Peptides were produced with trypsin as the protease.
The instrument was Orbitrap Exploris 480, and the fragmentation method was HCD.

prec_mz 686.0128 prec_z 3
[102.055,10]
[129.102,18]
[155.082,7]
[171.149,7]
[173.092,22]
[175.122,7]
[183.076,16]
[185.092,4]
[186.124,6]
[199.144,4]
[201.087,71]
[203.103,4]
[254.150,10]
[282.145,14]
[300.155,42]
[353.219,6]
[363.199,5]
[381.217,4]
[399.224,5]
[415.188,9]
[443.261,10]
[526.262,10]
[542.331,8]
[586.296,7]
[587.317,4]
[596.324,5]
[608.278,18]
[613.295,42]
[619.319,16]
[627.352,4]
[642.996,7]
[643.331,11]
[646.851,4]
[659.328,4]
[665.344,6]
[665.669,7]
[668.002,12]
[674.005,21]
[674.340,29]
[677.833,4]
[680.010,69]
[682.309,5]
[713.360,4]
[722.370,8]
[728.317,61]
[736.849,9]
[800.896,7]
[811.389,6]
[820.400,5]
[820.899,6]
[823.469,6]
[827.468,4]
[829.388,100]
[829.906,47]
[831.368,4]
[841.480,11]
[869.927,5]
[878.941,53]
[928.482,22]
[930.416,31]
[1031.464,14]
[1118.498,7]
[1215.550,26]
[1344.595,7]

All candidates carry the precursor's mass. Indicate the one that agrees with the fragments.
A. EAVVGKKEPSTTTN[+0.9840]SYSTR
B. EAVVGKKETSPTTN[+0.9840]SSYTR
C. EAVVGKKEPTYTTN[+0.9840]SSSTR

EAVVGKKEPSTTTN[+0.9840]SYSTR, option A.

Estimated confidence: confident, 99%
Identified fragments:
102.055  a1
171.149  VV-CO internal
173.092  a2
183.076  b2-H2O
185.092  PS internal
186.124  GK internal
199.144  VV internal
201.087  b2
203.103  TT internal
282.145  b3-H2O
300.155  b3
363.199  y3
381.217  b4-H2O
399.224  b4
415.188  y7^2
443.261  GKKE internal
526.262  y4
586.296  y16^3
608.278  y11^2
613.295  y5
619.319  y17^3
642.996  y18^3
643.331  y18^3 isotope
680.010  prec-H2O^3
713.360  b14-H2O^2
722.370  b14^2
728.317  y6
736.849  y13^2
800.896  y14^2
820.400  y15-H2O^2
820.899  y15-NH3^2
823.469  b8-H2O
841.480  b8
869.927  y16-H2O^2
878.941  y16^2
928.482  y17^2
930.416  y8
1031.464  y9
1118.498  y10
1215.550  y11
1344.595  y12